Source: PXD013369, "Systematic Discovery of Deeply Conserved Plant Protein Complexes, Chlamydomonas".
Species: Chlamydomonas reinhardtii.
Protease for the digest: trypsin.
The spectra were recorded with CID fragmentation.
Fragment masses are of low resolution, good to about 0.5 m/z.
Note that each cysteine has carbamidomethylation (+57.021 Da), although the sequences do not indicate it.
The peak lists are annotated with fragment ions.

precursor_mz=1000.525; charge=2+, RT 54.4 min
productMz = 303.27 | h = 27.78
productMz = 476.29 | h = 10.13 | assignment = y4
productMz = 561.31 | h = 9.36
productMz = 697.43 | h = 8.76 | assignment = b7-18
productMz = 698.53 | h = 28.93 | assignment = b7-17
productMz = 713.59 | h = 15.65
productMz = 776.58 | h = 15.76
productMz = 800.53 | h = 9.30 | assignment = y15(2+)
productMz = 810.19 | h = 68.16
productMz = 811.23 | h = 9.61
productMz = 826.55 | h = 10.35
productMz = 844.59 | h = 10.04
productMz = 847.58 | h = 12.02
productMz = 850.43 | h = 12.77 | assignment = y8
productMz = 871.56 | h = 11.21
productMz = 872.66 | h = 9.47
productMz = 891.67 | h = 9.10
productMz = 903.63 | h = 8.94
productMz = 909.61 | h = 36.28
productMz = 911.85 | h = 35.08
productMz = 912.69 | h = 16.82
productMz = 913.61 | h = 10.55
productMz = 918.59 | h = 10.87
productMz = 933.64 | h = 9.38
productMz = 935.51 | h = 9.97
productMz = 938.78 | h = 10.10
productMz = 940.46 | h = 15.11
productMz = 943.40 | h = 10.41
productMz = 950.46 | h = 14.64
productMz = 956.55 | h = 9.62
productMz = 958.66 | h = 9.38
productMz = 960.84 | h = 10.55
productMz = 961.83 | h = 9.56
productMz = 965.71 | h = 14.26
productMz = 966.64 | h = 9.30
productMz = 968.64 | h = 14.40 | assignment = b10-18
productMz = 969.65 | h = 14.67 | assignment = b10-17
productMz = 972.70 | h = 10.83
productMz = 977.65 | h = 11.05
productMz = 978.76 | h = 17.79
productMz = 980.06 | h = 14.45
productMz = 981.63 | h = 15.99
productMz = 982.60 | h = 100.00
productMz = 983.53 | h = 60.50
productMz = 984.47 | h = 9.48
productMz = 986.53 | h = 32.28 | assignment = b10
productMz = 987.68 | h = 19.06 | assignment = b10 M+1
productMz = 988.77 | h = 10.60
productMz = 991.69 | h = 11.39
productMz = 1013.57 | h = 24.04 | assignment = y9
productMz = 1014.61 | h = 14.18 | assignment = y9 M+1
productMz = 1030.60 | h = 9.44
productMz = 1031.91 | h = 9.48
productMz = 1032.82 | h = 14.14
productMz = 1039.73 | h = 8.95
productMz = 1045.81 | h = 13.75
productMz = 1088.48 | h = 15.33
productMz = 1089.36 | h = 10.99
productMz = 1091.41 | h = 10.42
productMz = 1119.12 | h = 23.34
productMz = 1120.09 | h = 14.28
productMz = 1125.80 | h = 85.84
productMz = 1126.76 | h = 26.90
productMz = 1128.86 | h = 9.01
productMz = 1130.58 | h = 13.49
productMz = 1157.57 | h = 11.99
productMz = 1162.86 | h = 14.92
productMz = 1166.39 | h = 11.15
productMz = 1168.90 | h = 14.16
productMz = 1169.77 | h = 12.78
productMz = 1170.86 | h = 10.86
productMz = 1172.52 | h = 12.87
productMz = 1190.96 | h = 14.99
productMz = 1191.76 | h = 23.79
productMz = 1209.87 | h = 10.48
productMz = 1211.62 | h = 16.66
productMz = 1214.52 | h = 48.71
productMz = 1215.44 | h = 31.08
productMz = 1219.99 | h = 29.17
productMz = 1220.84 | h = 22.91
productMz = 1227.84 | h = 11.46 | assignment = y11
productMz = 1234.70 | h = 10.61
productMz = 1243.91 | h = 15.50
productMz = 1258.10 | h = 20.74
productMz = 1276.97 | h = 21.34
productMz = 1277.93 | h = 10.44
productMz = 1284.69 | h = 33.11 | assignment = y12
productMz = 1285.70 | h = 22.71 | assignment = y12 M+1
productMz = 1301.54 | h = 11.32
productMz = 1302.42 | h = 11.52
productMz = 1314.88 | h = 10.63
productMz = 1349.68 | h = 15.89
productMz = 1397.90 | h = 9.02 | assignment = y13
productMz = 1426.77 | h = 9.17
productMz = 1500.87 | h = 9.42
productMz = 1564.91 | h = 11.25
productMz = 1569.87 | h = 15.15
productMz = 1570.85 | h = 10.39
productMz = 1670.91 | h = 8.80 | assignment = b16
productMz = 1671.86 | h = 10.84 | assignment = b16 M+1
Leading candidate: TQGITTLGTIYSSSLFPGR picked at isotope +1 (prob. 0.70); or something unlisted (prob. 0.30)
Observed mass: 1999.035 Da (M+1 peak)